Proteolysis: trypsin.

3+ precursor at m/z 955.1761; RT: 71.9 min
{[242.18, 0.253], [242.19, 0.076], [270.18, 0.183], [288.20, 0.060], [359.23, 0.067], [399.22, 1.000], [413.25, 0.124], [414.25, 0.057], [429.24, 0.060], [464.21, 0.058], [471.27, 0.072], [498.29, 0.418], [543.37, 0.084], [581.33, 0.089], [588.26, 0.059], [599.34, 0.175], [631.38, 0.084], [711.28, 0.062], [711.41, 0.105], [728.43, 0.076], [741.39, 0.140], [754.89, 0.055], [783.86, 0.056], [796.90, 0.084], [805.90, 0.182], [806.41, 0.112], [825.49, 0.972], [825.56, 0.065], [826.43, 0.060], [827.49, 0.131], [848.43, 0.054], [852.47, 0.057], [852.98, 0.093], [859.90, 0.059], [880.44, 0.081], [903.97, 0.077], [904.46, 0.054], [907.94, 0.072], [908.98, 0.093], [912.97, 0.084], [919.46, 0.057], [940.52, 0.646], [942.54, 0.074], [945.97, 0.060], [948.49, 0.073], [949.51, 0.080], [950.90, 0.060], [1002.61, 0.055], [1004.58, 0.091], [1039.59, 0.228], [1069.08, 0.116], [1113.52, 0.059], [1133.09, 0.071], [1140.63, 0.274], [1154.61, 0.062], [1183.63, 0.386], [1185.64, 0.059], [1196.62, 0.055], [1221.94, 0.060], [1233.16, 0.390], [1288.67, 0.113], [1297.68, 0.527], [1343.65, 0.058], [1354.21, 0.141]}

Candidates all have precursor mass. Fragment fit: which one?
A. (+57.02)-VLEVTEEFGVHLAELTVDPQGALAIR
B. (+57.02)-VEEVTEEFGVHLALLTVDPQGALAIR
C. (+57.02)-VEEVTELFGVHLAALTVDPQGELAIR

The answer is A. Count of matched b and y ions: 24 for A, 14 for B and 7 for C.

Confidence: 0.90
Fragment matches:
288.20,y2
359.23,y3
543.37,y5
728.43,y7
825.49,y8
413.25,y8(2+)
940.52,y9
1039.59,y10
1140.63,y11
852.47,y16(2+)
1133.09,y21(2+)
1183.63,y22(2+)
1233.16,y23(2+)
1297.68,y24(2+)
1354.21,y25(2+)
270.18,b2
399.22,b3
498.29,b4
599.34,b5
741.39,b13(2+)
805.90,b14(2+)
912.97,b16(2+)
1196.62,b22(2+)
1288.67,b24(2+)
711.41,y7-17
581.33,b5-18
796.90,b14-18(2+)
903.97,b16-18(2+)
242.18,a2
949.51,parent-17(3+)
429.24,internal-LTVD
852.98,y16(2+) isotope